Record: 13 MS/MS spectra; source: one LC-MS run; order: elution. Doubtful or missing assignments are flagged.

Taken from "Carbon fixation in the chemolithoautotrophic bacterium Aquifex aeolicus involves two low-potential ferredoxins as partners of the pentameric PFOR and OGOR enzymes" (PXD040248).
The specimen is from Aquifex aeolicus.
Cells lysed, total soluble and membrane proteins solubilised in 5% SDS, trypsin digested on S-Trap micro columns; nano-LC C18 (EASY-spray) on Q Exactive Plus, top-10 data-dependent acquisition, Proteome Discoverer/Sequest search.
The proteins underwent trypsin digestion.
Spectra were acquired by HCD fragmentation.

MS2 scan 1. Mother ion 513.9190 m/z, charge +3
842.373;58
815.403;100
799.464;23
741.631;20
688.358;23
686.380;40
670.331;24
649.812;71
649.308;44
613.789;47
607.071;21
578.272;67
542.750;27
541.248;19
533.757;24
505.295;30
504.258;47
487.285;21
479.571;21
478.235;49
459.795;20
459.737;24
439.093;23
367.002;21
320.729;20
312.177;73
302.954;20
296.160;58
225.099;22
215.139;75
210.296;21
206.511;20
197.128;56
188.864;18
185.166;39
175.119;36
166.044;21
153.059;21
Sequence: EIAAAEID(+57.02)KDDHR
Confidence: 55%
Alternative assignments: EIAAAEIDKD(+57.02)DHR, probability 10%; EIAAAEIDKDD(+57.02)HR, probability 10%; anything else, probability 25%
Peak assignments for the first candidate:
842.373;58 [y6]
815.403;100 [unknown]
799.464;23 [unknown]
741.631;20 [unknown]
688.358;23 [unknown]
686.380;40 [unknown]
670.331;24 [y5]
649.812;71 [unknown]
649.308;44 [y11++]
613.789;47 [y10++]
607.071;21 [unknown]
578.272;67 [y9++]
542.750;27 [y8++]
541.248;19 [unknown]
533.757;24 [unknown]
505.295;30 [unknown]
504.258;47 [unknown]
487.285;21 [unknown]
479.571;21 [unknown]
478.235;49 [y7++]
459.795;20 [unknown]
459.737;24 [unknown]
439.093;23 [unknown]
367.002;21 [unknown]
320.729;20 [unknown]
312.177;73 [y2]
302.954;20 [unknown]
296.160;58 [b3-H2O]
225.099;22 [unknown]
215.139;75 [a2]
210.296;21 [unknown]
206.511;20 [unknown]
197.128;56 [unknown]
188.864;18 [unknown]
185.166;39 [unknown]
175.119;36 [y1]
166.044;21 [unknown]
153.059;21 [unknown]

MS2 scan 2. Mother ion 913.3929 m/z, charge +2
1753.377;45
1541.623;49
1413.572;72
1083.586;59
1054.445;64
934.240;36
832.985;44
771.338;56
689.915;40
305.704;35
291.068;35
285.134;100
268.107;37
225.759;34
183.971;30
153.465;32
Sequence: FHKEETEC(+57.02)DE(+14.02)NFAR
Confidence: 10%
Alternative assignments: FHKEETE(+14.02)C(+57.02)DENFAR, probability 10%; FHKEETEC(+57.02)D(+14.02)ENFAR, probability 10%; anything else, probability 70%
Peak assignments for the first candidate:
1753.377;45 [unknown]
1541.623;49 [y12]
1413.572;72 [y11]
1083.586;59 [unknown]
1054.445;64 [y8]
934.240;36 [unknown]
832.985;44 [unknown]
771.338;56 [y12++]
689.915;40 [unknown]
305.704;35 [unknown]
291.068;35 [unknown]
285.134;100 [b2]
268.107;37 [unknown]
225.759;34 [unknown]
183.971;30 [unknown]
153.465;32 [unknown]

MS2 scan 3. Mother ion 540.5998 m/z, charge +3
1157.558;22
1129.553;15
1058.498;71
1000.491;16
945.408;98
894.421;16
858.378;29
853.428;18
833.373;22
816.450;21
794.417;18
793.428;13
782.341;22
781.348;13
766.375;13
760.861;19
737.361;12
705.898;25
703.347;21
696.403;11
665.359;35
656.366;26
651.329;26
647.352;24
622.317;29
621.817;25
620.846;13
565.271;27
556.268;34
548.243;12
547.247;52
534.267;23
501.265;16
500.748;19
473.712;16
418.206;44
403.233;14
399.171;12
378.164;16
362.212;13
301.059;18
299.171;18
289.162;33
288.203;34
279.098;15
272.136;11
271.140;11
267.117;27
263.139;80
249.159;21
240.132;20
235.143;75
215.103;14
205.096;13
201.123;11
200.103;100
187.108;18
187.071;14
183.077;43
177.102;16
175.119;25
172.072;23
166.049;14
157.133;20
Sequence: VDYIEFTGH(+57.02)PTQR
Confidence: 70%
Alternative assignments: anything else, probability 30%
Peak assignments:
1157.558;22 [unknown]
1129.553;15 [y9]
1058.498;71 [unknown]
1000.491;16 [y8]
945.408;98 [unknown]
894.421;16 [unknown]
858.378;29 [unknown]
853.428;18 [y7]
833.373;22 [unknown]
816.450;21 [unknown]
794.417;18 [unknown]
793.428;13 [unknown]
782.341;22 [unknown]
781.348;13 [unknown]
766.375;13 [unknown]
760.861;19 [y12++]
737.361;12 [unknown]
705.898;25 [unknown]
703.347;21 [y11++]
696.403;11 [unknown]
665.359;35 [unknown]
656.366;26 [unknown]
651.329;26 [unknown]
647.352;24 [unknown]
622.317;29 [y10++ isotope]
621.817;25 [y10++]
620.846;13 [unknown]
565.271;27 [y9++]
556.268;34 [y9-H2O++]
548.243;12 [unknown]
547.247;52 [unknown]
534.267;23 [unknown]
501.265;16 [unknown]
500.748;19 [y8++]
473.712;16 [unknown]
418.206;44 [y7-H2O++]
403.233;14 [unknown]
399.171;12 [unknown]
378.164;16 [b3]
362.212;13 [unknown]
301.059;18 [unknown]
299.171;18 [unknown]
289.162;33 [unknown]
288.203;34 [unknown]
279.098;15 [unknown]
272.136;11 [unknown]
271.140;11 [unknown]
267.117;27 [unknown]
263.139;80 [unknown]
249.159;21 [unknown]
240.132;20 [unknown]
235.143;75 [unknown]
215.103;14 [b2]
205.096;13 [unknown]
201.123;11 [unknown]
200.103;100 [unknown]
187.108;18 [a2]
187.071;14 [unknown]
183.077;43 [unknown]
177.102;16 [unknown]
175.119;25 [y1]
172.072;23 [unknown]
166.049;14 [unknown]
157.133;20 [unknown]

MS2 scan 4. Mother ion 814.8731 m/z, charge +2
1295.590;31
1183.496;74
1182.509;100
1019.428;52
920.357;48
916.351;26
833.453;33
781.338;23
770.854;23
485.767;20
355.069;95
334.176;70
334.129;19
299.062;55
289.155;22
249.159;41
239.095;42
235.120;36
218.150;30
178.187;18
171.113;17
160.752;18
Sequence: VAYIYVD(+57.02)ENDNEK
Confidence: 10%
Alternative assignments: VAYIYVDEND(+57.02)NEK, probability 10%; VAYIYVDENDNE(+57.02)K, probability 10%; VAYIYVDE(+57.02)NDNEK, probability 5%; anything else, probability 65%
Peak assignments for the first candidate:
1295.590;31 [y10]
1183.496;74 [unknown]
1182.509;100 [unknown]
1019.428;52 [y8]
920.357;48 [y7]
916.351;26 [unknown]
833.453;33 [unknown]
781.338;23 [unknown]
770.854;23 [unknown]
485.767;20 [unknown]
355.069;95 [unknown]
334.176;70 [b3]
334.129;19 [unknown]
299.062;55 [unknown]
289.155;22 [unknown]
249.159;41 [unknown]
239.095;42 [unknown]
235.120;36 [unknown]
218.150;30 [unknown]
178.187;18 [unknown]
171.113;17 [b2]
160.752;18 [unknown]

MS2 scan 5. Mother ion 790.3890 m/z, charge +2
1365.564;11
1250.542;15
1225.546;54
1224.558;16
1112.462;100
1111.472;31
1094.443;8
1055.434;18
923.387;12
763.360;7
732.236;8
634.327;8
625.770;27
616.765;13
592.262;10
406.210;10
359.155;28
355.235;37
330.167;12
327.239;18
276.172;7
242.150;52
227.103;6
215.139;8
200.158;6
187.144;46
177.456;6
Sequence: AGIIIGGENYGQ(+0.98)GSSR
Confidence: 60%
Alternative assignments: AGIIIGGEN(+0.98)YGQGSSR, probability 25%; anything else, probability 15%
Peak assignments for the first candidate:
1365.564;11 [unknown]
1250.542;15 [unknown]
1225.546;54 [y12]
1224.558;16 [unknown]
1112.462;100 [y11]
1111.472;31 [unknown]
1094.443;8 [y11-H2O]
1055.434;18 [y10]
923.387;12 [unknown]
763.360;7 [unknown]
732.236;8 [unknown]
634.327;8 [unknown]
625.770;27 [unknown]
616.765;13 [unknown]
592.262;10 [y6]
406.210;10 [y4]
359.155;28 [unknown]
355.235;37 [b4]
330.167;12 [unknown]
327.239;18 [a4]
276.172;7 [unknown]
242.150;52 [b3]
227.103;6 [unknown]
215.139;8 [unknown]
200.158;6 [unknown]
187.144;46 [unknown]
177.456;6 [unknown]

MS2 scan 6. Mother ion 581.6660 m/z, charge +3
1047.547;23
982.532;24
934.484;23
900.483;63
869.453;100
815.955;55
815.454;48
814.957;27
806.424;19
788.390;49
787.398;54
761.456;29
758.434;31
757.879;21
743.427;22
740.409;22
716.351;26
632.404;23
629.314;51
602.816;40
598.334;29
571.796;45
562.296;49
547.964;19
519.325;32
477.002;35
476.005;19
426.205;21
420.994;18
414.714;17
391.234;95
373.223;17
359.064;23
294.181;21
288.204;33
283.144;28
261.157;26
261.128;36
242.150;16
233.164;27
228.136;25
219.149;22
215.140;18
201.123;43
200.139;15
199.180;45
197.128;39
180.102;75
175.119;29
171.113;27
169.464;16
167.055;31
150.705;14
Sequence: INNRLEEIQ(+0.98)LKPFK
Confidence: 98%
Alternative assignments: n/a
Chemical formula: C79H131N21O23
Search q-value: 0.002
Residues the ladder does not order: N3-E6, F13-K14
Peak assignments:
1047.547;23 [unknown]
982.532;24 [b8]
934.484;23 [unknown]
900.483;63 [unknown]
869.453;100 [b7]
815.955;55 [y13++ isotope]
815.454;48 [y13++]
814.957;27 [unknown]
806.424;19 [unknown]
788.390;49 [unknown]
787.398;54 [unknown]
761.456;29 [y6]
758.434;31 [y12++]
757.879;21 [unknown]
743.427;22 [unknown]
740.409;22 [b6]
716.351;26 [unknown]
632.404;23 [y5]
629.314;51 [unknown]
602.816;40 [unknown]
598.334;29 [unknown]
571.796;45 [unknown]
562.296;49 [unknown]
547.964;19 [unknown]
519.325;32 [y4]
477.002;35 [unknown]
476.005;19 [unknown]
426.205;21 [unknown]
420.994;18 [unknown]
414.714;17 [unknown]
391.234;95 [y3]
373.223;17 [y3-H2O]
359.064;23 [unknown]
294.181;21 [y2]
288.204;33 [unknown]
283.144;28 [unknown]
261.157;26 [unknown]
261.128;36 [unknown]
242.150;16 [unknown]
233.164;27 [unknown]
228.136;25 [b2]
219.149;22 [unknown]
215.140;18 [unknown]
201.123;43 [unknown]
200.139;15 [a2]
199.180;45 [unknown]
197.128;39 [unknown]
180.102;75 [unknown]
175.119;29 [unknown]
171.113;27 [unknown]
169.464;16 [unknown]
167.055;31 [unknown]
150.705;14 [unknown]

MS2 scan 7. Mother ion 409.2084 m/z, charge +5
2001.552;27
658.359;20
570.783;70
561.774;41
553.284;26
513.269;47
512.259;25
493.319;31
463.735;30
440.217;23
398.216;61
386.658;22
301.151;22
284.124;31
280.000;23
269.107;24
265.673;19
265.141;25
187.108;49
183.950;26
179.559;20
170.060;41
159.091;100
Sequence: FKPGEWGVDVMHFNLHK with an M+1 precursor
Confidence: 90%
Alternative assignments: n/a
Chemical formula: C96H137N25O23S
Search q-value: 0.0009
Residues the ladder does not order: F1-V8, F13-K17
Peak assignments:
2001.552;27 [unknown]
658.359;20 [y5]
570.783;70 [y9++]
561.774;41 [y9-H2O++]
553.284;26 [unknown]
513.269;47 [y8++]
512.259;25 [int(HFNL)]
493.319;31 [unknown]
463.735;30 [y7++]
440.217;23 [unknown]
398.216;61 [y6++]
386.658;22 [unknown]
301.151;22 [unknown]
284.124;31 [int(PGE)]
280.000;23 [unknown]
269.107;24 [int(MH)]
265.673;19 [unknown]
265.141;25 [unknown]
187.108;49 [unknown]
183.950;26 [unknown]
179.559;20 [unknown]
170.060;41 [unknown]
159.091;100 [imm(W)]

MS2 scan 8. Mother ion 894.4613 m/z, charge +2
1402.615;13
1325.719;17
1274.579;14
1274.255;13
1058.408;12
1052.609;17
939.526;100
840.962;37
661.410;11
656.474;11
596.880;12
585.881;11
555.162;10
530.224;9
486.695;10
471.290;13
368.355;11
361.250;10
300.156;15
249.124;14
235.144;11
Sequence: GEIYDSALPLTE(+57.02)APVR
Confidence: 35%
Alternative assignments: anything else, probability 65%
Peak assignments:
1402.615;13 [unknown]
1325.719;17 [y12]
1274.579;14 [unknown]
1274.255;13 [unknown]
1058.408;12 [unknown]
1052.609;17 [y9]
939.526;100 [y8]
840.962;37 [unknown]
661.410;11 [unknown]
656.474;11 [unknown]
596.880;12 [unknown]
585.881;11 [unknown]
555.162;10 [unknown]
530.224;9 [unknown]
486.695;10 [unknown]
471.290;13 [unknown]
368.355;11 [unknown]
361.250;10 [unknown]
300.156;15 [b3]
249.124;14 [unknown]
235.144;11 [unknown]

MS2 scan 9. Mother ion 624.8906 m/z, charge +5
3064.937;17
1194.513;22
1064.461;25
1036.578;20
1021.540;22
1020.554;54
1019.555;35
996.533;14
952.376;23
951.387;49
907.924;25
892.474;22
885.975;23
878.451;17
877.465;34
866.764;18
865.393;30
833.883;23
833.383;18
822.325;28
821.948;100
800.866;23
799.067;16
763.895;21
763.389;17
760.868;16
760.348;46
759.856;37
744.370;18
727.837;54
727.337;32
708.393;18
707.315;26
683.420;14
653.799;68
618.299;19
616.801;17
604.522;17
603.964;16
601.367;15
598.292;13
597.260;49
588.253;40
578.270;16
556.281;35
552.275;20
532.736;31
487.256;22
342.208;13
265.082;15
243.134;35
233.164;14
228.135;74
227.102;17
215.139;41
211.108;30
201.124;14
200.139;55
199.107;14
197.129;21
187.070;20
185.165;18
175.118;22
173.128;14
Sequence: KKPEEPTYEETGEFFIEIEDEDC(+57.02)KR with an M+2 precursor
Confidence: 99%
Alternative assignments: n/a
Chemical formula: C136H204N32O50S
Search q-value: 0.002
Residues the ladder does not order: K1-Y8, E9-G12, D22-K24
Peak assignments:
3064.937;17 [unknown]
1194.513;22 [unknown]
1064.461;25 [y8]
1036.578;20 [unknown]
1021.540;22 [unknown]
1020.554;54 [unknown]
1019.555;35 [unknown]
996.533;14 [unknown]
952.376;23 [unknown]
951.387;49 [y7]
907.924;25 [unknown]
892.474;22 [unknown]
885.975;23 [unknown]
878.451;17 [unknown]
877.465;34 [unknown]
866.764;18 [unknown]
865.393;30 [y13++]
833.883;23 [b14++ isotope]
833.383;18 [b14++]
822.325;28 [y6]
821.948;100 [unknown]
800.866;23 [y12++]
799.067;16 [unknown]
763.895;21 [unknown]
763.389;17 [unknown]
760.868;16 [unknown]
760.348;46 [unknown]
759.856;37 [b13++]
744.370;18 [unknown]
727.837;54 [y11++ isotope]
727.337;32 [y11++]
708.393;18 [unknown]
707.315;26 [y5]
683.420;14 [unknown]
653.799;68 [y10++]
618.299;19 [unknown]
616.801;17 [unknown]
604.522;17 [unknown]
603.964;16 [unknown]
601.367;15 [unknown]
598.292;13 [unknown]
597.260;49 [y9++]
588.253;40 [y9-H2O++]
578.270;16 [y4]
556.281;35 [unknown]
552.275;20 [unknown]
532.736;31 [y8++]
487.256;22 [b8++]
342.208;13 [unknown]
265.082;15 [unknown]
243.134;35 [unknown]
233.164;14 [unknown]
228.135;74 [unknown]
227.102;17 [unknown]
215.139;41 [unknown]
211.108;30 [unknown]
201.124;14 [unknown]
200.139;55 [unknown]
199.107;14 [unknown]
197.129;21 [unknown]
187.070;20 [unknown]
185.165;18 [unknown]
175.118;22 [y1]
173.128;14 [unknown]

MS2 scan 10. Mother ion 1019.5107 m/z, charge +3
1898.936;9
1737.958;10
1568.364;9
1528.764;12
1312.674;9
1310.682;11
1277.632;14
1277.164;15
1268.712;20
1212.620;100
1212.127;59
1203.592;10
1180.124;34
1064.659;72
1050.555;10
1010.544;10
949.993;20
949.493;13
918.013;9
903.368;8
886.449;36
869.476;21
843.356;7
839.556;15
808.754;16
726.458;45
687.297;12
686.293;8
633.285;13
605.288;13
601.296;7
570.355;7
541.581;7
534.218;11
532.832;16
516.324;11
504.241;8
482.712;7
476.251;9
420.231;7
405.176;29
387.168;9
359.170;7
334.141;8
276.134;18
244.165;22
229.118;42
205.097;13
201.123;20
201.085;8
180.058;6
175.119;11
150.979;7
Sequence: VEFGAEPNTNVC(+57.02)PVC(+57.02)LGM(+15.99)PGALPIVNKR with an M+1 precursor
Confidence: 90%
Alternative assignments: n/a
Chemical formula: C132H215N37O40S3
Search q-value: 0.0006
Residues the ladder does not order: V1-E2, F3-A5, P7-V11, P13-L16, G17-M18, P19-A21, P23-I24, V25-K27
Peak assignments:
1898.936;9 [unknown]
1737.958;10 [y16]
1568.364;9 [unknown]
1528.764;12 [unknown]
1312.674;9 [unknown]
1310.682;11 [unknown]
1277.632;14 [unknown]
1277.164;15 [unknown]
1268.712;20 [y12]
1212.620;100 [y22++ isotope]
1212.127;59 [y22++]
1203.592;10 [y22-NH3++]
1180.124;34 [y22-CH4SO++]
1064.659;72 [y10]
1050.555;10 [unknown]
1010.544;10 [unknown]
949.993;20 [y17++ isotope]
949.493;13 [y17++]
918.013;9 [unknown]
903.368;8 [unknown]
886.449;36 [unknown]
869.476;21 [y16++]
843.356;7 [unknown]
839.556;15 [y7]
808.754;16 [unknown]
726.458;45 [y6]
687.297;12 [int(PNTNVC(+57.02)) isotope]
686.293;8 [int(PNTNVC(+57.02))]
633.285;13 [b6]
605.288;13 [a6]
601.296;7 [unknown]
570.355;7 [unknown]
541.581;7 [unknown]
534.218;11 [unknown]
532.832;16 [y10++]
516.324;11 [y4]
504.241;8 [b5]
482.712;7 [unknown]
476.251;9 [a5]
420.231;7 [unknown]
405.176;29 [int(EFGA)]
387.168;9 [unknown]
359.170;7 [unknown]
334.141;8 [int(EFG)]
276.134;18 [int(FGA)]
244.165;22 [unknown]
229.118;42 [b2]
205.097;13 [int(FG)]
201.123;20 [a2]
201.085;8 [int(AE)]
180.058;6 [unknown]
175.119;11 [y1]
150.979;7 [unknown]

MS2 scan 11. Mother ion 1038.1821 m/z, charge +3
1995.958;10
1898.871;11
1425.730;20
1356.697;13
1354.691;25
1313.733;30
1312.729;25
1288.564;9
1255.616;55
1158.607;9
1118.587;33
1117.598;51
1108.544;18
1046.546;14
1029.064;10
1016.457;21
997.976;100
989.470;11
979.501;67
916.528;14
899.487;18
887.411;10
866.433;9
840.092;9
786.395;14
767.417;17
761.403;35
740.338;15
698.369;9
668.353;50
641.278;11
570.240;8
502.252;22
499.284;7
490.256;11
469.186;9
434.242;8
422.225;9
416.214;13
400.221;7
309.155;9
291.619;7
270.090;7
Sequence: VGKDVSEAIFAPPNC(+57.02)TAVFEPDVPHMGVK with an M+1 precursor
Confidence: 99%
Alternative assignments: n/a
Chemical formula: C139H215N35O42S2
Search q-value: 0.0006
Residues the ladder does not order: V1-D4, S6-A8, P12-N14, C15-A17, P21-D22, P24-H25, M26-K29
Peak assignments:
1995.958;10 [unknown]
1898.871;11 [unknown]
1425.730;20 [b14]
1356.697;13 [unknown]
1354.691;25 [y12]
1313.733;30 [unknown]
1312.729;25 [unknown]
1288.564;9 [unknown]
1255.616;55 [y11]
1158.607;9 [unknown]
1118.587;33 [unknown]
1117.598;51 [b11]
1108.544;18 [y10]
1046.546;14 [b10]
1029.064;10 [unknown]
1016.457;21 [unknown]
997.976;100 [y18++]
989.470;11 [y18-NH3++]
979.501;67 [y9]
916.528;14 [unknown]
899.487;18 [b9]
887.411;10 [unknown]
866.433;9 [unknown]
840.092;9 [unknown]
786.395;14 [b8]
767.417;17 [y7]
761.403;35 [unknown]
740.338;15 [unknown]
698.369;9 [unknown]
668.353;50 [y6]
641.278;11 [unknown]
570.240;8 [unknown]
502.252;22 [unknown]
499.284;7 [b5]
490.256;11 [y9++]
469.186;9 [int(PPNC(+57.02))]
434.242;8 [y4]
422.225;9 [unknown]
416.214;13 [unknown]
400.221;7 [b4]
309.155;9 [int(PPN)]
291.619;7 [unknown]
270.090;7 [unknown]

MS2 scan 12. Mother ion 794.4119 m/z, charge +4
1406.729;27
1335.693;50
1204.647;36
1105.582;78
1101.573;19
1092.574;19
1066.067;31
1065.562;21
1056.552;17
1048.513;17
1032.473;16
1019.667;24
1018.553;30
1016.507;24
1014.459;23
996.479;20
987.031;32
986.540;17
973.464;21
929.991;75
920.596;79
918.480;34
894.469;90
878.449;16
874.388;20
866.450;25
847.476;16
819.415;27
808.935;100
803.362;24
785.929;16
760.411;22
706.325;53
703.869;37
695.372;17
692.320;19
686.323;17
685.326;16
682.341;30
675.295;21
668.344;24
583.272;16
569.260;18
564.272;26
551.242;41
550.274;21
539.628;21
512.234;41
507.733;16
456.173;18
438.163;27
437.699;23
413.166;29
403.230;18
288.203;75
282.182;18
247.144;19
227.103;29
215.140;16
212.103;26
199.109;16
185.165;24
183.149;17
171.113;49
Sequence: VAPEGEVYQAGTLAGNPLAMVSGSETLKDLR with an M+1 precursor
Confidence: 99%
Alternative assignments: n/a
Chemical formula: C137H225N37O47S
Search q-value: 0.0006
Residues the ladder does not order: V1-A2, P3-E6, Y8-Q9, G11-L13, G15-N16, G23-K28, L30-R31
Peak assignments:
1406.729;27 [y13]
1335.693;50 [y12]
1204.647;36 [y11]
1105.582;78 [y10]
1101.573;19 [unknown]
1092.574;19 [y22-NH3++]
1066.067;31 [y21++ isotope]
1065.562;21 [y21++]
1056.552;17 [y21-H2O++]
1048.513;17 [unknown]
1032.473;16 [unknown]
1019.667;24 [unknown]
1018.553;30 [y9]
1016.507;24 [unknown]
1014.459;23 [unknown]
996.479;20 [unknown]
987.031;32 [unknown]
986.540;17 [unknown]
973.464;21 [b9]
929.991;75 [y18++]
920.596;79 [unknown]
918.480;34 [unknown]
894.469;90 [y17++]
878.449;16 [unknown]
874.388;20 [unknown]
866.450;25 [unknown]
847.476;16 [unknown]
819.415;27 [unknown]
808.935;100 [y15++]
803.362;24 [unknown]
785.929;16 [unknown]
760.411;22 [y14++]
706.325;53 [unknown]
703.869;37 [y13++]
695.372;17 [unknown]
692.320;19 [unknown]
686.323;17 [unknown]
685.326;16 [unknown]
682.341;30 [b7]
675.295;21 [int(PEGEVY)]
668.344;24 [y12++]
583.272;16 [b6]
569.260;18 [unknown]
564.272;26 [unknown]
551.242;41 [unknown]
550.274;21 [unknown]
539.628;21 [y15+++]
512.234;41 [int(PEGEV)]
507.733;16 [unknown]
456.173;18 [unknown]
438.163;27 [unknown]
437.699;23 [unknown]
413.166;29 [int(PEGE)]
403.230;18 [y3]
288.203;75 [y2]
282.182;18 [int(PLA)]
247.144;19 [unknown]
227.103;29 [int(PE)]
215.140;16 [int(TL)]
212.103;26 [int(NP)]
199.109;16 [int(PE-CO)]
185.165;24 [unknown]
183.149;17 [unknown]
171.113;49 [b2]

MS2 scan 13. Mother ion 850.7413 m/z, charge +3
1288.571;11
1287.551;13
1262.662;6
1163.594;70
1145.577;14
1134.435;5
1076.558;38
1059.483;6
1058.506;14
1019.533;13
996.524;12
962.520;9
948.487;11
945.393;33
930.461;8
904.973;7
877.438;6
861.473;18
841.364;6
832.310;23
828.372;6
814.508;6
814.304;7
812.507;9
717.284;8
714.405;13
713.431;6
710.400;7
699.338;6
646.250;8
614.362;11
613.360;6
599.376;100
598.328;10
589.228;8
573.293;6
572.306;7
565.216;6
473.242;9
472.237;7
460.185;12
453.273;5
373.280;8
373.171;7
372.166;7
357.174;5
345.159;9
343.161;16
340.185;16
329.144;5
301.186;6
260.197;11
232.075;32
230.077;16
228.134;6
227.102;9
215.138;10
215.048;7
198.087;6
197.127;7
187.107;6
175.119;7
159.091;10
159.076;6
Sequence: AC(+57.02)LDEGADIINDVSGGTFDPEILK with an M+1 precursor
Confidence: 99%
Alternative assignments: n/a
Chemical formula: C109H173N27O41S
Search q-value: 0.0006
Residues the ladder does not order: A1-C2, I10-D12, P20-E21, L23-K24
Peak assignments:
1288.571;11 [unknown]
1287.551;13 [b12]
1262.662;6 [y12]
1163.594;70 [y11]
1145.577;14 [y11-H2O]
1134.435;5 [unknown]
1076.558;38 [y10]
1059.483;6 [unknown]
1058.506;14 [unknown]
1019.533;13 [y9]
996.524;12 [unknown]
962.520;9 [y8]
948.487;11 [unknown]
945.393;33 [b9]
930.461;8 [unknown]
904.973;7 [unknown]
877.438;6 [unknown]
861.473;18 [y7]
841.364;6 [unknown]
832.310;23 [b8]
828.372;6 [unknown]
814.508;6 [unknown]
814.304;7 [b8-H2O]
812.507;9 [unknown]
717.284;8 [b7]
714.405;13 [y6]
713.431;6 [unknown]
710.400;7 [unknown]
699.338;6 [unknown]
646.250;8 [b6]
614.362;11 [unknown]
613.360;6 [unknown]
599.376;100 [y5]
598.328;10 [unknown]
589.228;8 [b5]
573.293;6 [y11-H2O++]
572.306;7 [unknown]
565.216;6 [unknown]
473.242;9 [unknown]
472.237;7 [unknown]
460.185;12 [b4]
453.273;5 [int(PEIL)]
373.280;8 [y3]
373.171;7 [unknown]
372.166;7 [unknown]
357.174;5 [int(GADI)]
345.159;9 [b3]
343.161;16 [int(IND)]
340.185;16 [int(PEI)]
329.144;5 [int(NDV)]
301.186;6 [unknown]
260.197;11 [y2]
232.075;32 [b2]
230.077;16 [int(ND)]
228.134;6 [int(IN)]
227.102;9 [int(PE)]
215.138;10 [unknown]
215.048;7 [unknown]
198.087;6 [unknown]
197.127;7 [unknown]
187.107;6 [int(VS)]
175.119;7 [unknown]
159.091;10 [unknown]
159.076;6 [int(GT)]